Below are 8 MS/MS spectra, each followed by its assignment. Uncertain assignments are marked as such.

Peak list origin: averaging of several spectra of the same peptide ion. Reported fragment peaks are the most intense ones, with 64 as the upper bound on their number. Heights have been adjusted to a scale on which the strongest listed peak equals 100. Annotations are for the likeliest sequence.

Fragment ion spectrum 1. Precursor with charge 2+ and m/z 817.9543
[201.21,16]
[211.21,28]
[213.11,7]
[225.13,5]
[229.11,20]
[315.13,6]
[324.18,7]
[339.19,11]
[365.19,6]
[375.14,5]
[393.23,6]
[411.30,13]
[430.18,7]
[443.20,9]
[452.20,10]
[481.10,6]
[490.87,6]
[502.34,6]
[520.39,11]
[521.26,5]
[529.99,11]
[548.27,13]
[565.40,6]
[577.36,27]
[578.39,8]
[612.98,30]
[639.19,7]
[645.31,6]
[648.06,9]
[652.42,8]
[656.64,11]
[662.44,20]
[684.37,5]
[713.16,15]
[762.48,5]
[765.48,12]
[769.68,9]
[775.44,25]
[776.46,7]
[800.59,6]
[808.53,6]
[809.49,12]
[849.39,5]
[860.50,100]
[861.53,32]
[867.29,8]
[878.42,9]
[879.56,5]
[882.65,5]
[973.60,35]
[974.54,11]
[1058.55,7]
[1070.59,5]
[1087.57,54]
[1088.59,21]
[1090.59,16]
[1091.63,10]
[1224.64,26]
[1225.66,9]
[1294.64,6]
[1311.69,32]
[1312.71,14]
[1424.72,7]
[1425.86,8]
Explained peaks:
y4 430.18
y5 +F 577.36
y8 +PAD 860.50
y9 +L 973.60
y10 +N 1087.57
y11 +H 1224.64
y11^2+ 612.98
y12 +S 1311.69
y12^2+ 656.64
y13 +L 1424.72
y13^2+ 713.16
y14^2+ +L 769.68
b2 +PL 211.21
b3 +L 324.18
b4 +S 411.30
b5 +H 548.27
b6 +N 662.44
b7 +L 775.44
b10 +PAD 1058.55
b10^2+ 529.99
y10-17 1070.59
y12-17 1294.64
b4-18 393.23
b6-17 645.31
a5 520.39
y5 isotope 578.39
b7 isotope 776.46
y8 isotope 861.53
y9 isotope 974.54
y10 isotope 1088.59
y11 isotope 1225.66
y12 isotope 1312.71
Candidates:
1. PLLSHNLPADFAALR	0.99

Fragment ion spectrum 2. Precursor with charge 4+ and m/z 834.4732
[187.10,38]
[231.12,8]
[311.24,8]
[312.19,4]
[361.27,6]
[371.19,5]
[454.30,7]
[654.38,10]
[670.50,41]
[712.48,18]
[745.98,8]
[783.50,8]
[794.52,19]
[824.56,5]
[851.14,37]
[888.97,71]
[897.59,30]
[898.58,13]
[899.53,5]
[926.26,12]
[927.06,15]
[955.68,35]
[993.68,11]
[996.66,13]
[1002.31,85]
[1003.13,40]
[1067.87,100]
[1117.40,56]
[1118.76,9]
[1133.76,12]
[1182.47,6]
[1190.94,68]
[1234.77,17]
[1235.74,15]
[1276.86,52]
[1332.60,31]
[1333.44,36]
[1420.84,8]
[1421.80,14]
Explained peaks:
y3 +VSR 361.27
y4^2+ +V 231.12
y6 +PL 670.50
y7 +I 783.50
y8 +N 897.59
y9 +V 996.66
y10 +H 1133.76
y11 +T 1234.77
y12 +W 1420.84
y18^2+ 1002.31
y19^2+ +M 1067.87
y19^3+ 712.48
y20^2+ +V 1117.40
y21^2+ +F 1190.94
y21^3+ 794.52
y23^3+ +GL 851.14
y24^2+ +L 1332.60
y25^3+ +I 926.26
b24^2+ 1276.86
b25^2+ +I 1333.44
b5-18 454.30
b7-18 654.38
b9-18 824.56
a2 187.10
b10 or y26^3+ 955.68
y8 isotope 898.58
y11 isotope 1235.74
Candidates:
1. LTEGASILGLFVMGALVNKWTHVNIPLVVSR	0.90

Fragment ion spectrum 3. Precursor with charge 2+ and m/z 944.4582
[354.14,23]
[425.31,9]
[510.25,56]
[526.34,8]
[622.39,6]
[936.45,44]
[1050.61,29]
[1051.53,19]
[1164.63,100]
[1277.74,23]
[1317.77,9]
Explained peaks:
y4 510.25
y8 936.45
y9 +N 1050.61
y10 +N 1164.63
y11 +L 1277.74
b3 +FC(+45.99)G 354.14
b4 +A 425.31
y12-17 1317.77
Candidates:
1. FC(+45.99)GAEGLNNVITLSTFR	0.99

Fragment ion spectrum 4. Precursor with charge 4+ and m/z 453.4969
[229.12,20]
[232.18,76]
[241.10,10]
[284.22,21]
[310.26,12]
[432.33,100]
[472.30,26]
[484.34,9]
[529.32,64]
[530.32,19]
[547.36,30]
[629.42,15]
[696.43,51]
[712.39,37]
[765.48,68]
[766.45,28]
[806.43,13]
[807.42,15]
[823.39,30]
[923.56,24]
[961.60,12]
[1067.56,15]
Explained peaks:
y2 +GR 232.18
y4 +LS 432.33
b9 1067.56
y5-17 529.32
b6-17 696.43
b7-18 823.39
y5-17 isotope 530.32
Candidates:
1. ENPDKEQLLVVNLSGR	0.60

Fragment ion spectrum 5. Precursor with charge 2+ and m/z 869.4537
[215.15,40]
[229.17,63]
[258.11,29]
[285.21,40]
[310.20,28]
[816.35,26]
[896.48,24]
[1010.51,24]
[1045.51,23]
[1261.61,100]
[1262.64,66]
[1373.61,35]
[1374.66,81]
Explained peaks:
y9 1045.51
y11 +TD 1261.61
y12 +L 1374.66
b12 1373.61
y11 isotope 1262.64
Candidates:
1. IIHLTDDSFDTDVL(+6.02)K	0.90

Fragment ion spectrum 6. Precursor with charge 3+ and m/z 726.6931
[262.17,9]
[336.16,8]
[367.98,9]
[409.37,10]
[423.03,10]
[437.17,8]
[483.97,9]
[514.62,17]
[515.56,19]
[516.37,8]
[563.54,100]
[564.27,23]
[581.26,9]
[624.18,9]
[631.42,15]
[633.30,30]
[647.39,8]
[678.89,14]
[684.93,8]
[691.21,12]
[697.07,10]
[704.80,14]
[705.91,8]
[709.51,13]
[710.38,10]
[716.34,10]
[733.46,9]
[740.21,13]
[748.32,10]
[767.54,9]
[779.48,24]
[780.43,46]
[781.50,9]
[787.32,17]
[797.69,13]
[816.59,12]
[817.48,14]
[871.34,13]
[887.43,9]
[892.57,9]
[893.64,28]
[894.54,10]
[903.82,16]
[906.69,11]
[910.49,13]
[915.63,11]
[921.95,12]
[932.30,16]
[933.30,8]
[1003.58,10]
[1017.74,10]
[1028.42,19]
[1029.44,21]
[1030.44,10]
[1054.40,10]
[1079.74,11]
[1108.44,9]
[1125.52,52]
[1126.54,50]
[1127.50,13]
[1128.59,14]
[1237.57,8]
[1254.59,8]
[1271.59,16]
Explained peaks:
y5 631.42
y7 +AD 817.48
y7^2+ 409.37
y9 +PN 1028.42
y10 +P 1125.52
y10^2+ 563.54
b4 423.03
b6 +PI 633.30
b7 +F 780.43
b8 +I 893.64
b7 isotope 781.50
b8 isotope 894.54
Candidates:
1. HN(+0.98)VAPIFIC(+57.02)PPNADDDLLR	0.90
2. HNVAPIFIC(+57.02)PPN(+0.98)ADDDLLR	0.05
Localization is not certain.

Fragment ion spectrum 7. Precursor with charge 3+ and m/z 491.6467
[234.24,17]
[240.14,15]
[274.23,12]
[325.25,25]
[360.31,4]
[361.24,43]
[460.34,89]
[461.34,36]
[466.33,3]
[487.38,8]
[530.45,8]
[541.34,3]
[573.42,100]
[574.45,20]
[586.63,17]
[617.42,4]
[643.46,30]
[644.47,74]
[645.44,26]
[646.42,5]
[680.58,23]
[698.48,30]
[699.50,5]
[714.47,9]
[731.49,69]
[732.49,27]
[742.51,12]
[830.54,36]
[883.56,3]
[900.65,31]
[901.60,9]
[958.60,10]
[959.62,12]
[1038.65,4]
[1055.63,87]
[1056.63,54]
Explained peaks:
y2 +VR 274.23
y3 +S 361.24
y4 +V 460.34
y5 +L 573.42
y6 +A 644.47
y7 +S 731.49
y8 +V 830.54
y9 +Q 958.60
y10 +P 1055.63
b6 643.46
b7 +V 742.51
b9 +SA 900.65
y7-17 714.47
y10-17 1038.65
b9-17 883.56
a5 487.38
y4 isotope 461.34
y5 isotope 574.45
y6 isotope 645.44
y7 isotope 732.49
b9 isotope 901.60
y10 isotope 1056.63
Candidates:
1. L(+6.02)AVKPQVSALVSVR	0.99

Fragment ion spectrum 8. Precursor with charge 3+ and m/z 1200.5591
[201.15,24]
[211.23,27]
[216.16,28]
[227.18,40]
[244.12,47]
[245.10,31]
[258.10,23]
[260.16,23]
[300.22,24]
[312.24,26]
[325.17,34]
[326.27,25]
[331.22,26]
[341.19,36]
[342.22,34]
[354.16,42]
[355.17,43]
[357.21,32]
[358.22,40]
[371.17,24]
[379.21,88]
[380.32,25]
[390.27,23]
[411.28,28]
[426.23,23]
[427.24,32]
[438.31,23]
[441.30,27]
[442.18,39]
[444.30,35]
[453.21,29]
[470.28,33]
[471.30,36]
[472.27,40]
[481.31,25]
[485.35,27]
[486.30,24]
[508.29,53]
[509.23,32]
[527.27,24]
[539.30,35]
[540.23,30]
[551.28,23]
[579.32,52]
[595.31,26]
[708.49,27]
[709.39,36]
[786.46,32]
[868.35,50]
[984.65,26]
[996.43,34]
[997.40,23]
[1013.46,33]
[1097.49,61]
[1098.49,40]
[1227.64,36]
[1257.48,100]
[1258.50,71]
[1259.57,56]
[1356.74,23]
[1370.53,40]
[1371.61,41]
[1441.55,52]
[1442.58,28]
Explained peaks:
y3 +GFR 379.21
y4 +E 508.29
y5 +A 579.32
y6 +E 708.49
y7 +C(+57.02) 868.35
y8 +Q 996.43
y9 +T 1097.49
y10 +C(+57.02) 1257.48
y11 +L 1370.53
y12 +A 1441.55
b2 +II 227.18
b4 +N(+0.98)E 471.30
b3-17 325.17
b4-18 453.21
y3 isotope 380.32
y8 isotope 997.40
y9 isotope 1098.49
y10 isotope 1258.50
y11 isotope 1371.61
y12 isotope 1442.58
Candidates:
1. IIN(+0.98)EISPAANTALEGLYQSGDALC(+57.02)TQC(+57.02)EAEGFR	0.70
2. IINEISPAAN(+0.98)TALEGLYQSGDALC(+57.02)TQC(+57.02)EAEGFR	0.20
Localization is not certain.

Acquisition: The sample was sourced from Escherichia coli. Fragmentation | HCD. The fragment scans are low resolution (about ±0.5 m/z).